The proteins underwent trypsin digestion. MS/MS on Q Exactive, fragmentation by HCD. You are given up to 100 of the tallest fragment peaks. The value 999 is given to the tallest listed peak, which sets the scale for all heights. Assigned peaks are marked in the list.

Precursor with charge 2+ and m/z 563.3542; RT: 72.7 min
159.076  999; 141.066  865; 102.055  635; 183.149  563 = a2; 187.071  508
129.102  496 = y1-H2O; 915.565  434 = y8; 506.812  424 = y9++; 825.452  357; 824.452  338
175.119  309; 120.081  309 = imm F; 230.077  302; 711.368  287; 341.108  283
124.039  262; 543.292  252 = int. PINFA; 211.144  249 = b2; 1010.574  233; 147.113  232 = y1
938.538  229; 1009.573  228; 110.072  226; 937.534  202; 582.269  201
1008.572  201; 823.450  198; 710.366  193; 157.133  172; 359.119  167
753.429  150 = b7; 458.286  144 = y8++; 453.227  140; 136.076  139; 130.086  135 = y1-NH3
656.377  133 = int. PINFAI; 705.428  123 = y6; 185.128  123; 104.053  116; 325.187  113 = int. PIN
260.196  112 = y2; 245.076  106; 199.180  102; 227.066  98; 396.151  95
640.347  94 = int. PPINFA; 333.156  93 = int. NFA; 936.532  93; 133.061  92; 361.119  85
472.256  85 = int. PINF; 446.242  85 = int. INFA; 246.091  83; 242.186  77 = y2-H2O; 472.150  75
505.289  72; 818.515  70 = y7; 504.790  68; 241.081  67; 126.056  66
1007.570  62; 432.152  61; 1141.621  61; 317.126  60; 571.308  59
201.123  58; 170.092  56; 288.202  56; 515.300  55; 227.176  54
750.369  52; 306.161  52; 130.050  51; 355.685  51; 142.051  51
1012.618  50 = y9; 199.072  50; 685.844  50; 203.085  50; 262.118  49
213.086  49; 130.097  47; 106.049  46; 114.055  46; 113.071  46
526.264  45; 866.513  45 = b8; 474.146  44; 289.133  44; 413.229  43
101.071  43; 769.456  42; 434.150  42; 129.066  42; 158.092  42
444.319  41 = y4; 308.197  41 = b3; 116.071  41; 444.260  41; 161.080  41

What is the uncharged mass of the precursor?
Mass (neutral) 1124.694 Da, computed as (m/z − 1.00728) × 2.

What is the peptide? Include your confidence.
#1 LPPINFAILK [0.99]